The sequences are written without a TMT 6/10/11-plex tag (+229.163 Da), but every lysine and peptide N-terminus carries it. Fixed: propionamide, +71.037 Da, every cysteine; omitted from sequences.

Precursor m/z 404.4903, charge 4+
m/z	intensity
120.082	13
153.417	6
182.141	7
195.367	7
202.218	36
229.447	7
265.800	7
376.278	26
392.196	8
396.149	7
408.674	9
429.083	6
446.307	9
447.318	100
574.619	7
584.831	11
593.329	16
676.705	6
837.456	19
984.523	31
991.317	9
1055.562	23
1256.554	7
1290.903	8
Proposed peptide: HPEPFFALAK, 0.99
Modifications: only the fixed ones
Calculated monoisotopic mass: 1613.9335 Da
Share of listed intensity explained: 63%
Bonds covered: 6 of 9
Protein: NAD-dependent protein deacetylase sirtuin-2 (Sirt2, Q8VDQ8)
Position in protein: 127-136
Organism: Mus musculus
Neutral mass: 1613.932 Da
Residues the ladder does not order: H1-E3, P4-F5
Assigned peaks:
120.082	13	imm F
153.417	6	?
182.141	7	?
195.367	7	?
202.218	36	?
229.447	7	?
265.800	7	?
376.278	26	y1
392.196	8	?
396.149	7	?
408.674	9	?
429.083	6	?
446.307	9	?
447.318	100	y2
574.619	7	?
584.831	11	b8++
593.329	16	b3
676.705	6	?
837.456	19	b5
984.523	31	b6
991.317	9	?
1055.562	23	b7
1256.554	7	?
1290.903	8	?

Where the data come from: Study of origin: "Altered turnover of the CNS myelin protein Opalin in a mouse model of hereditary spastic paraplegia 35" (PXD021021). Derived from Mus musculus. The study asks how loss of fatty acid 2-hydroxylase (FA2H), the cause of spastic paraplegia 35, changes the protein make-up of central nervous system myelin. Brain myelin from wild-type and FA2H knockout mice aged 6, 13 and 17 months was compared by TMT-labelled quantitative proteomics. Sample conditions: material: brain myelin; mixed conditions: wild type and FA2H knockout at 6, 13 and 17 months. Enzymatic digestion was performed using trypsin. Recorded on LTQ Orbitrap Velos. Multiply charged fragments may be listed at their singly charged m/z, since the data were charge-deconvoluted.